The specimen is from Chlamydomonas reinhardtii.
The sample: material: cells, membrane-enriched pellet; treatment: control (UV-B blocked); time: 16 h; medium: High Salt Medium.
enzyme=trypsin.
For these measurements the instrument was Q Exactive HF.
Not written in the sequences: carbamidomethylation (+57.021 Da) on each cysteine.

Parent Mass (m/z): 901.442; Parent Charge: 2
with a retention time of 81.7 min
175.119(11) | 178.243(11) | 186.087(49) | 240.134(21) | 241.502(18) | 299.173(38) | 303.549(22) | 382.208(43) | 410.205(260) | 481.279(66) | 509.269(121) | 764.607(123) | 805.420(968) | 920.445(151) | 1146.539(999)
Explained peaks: 175.12 = y1 +R, 805.42 = y6, 920.45 = y7 +D, 1146.54 = y9 +PE, 410.21 = b4, 509.27 = b5 +V, 382.21 = a4, 481.28 = a5, 186.09 = internal GQ, 299.17 = internal LGQ
Best hit: [Gln->pyro-Glu]-QLGQVFPEDPYEQLR
Estimated confidence: 0.90
Formula: C82H120N20O26
Calculated mass: 1800.8683 Da
Backbone bonds with an ion: 6 of 14
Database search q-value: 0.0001
Organism: Chlamydomonas reinhardtii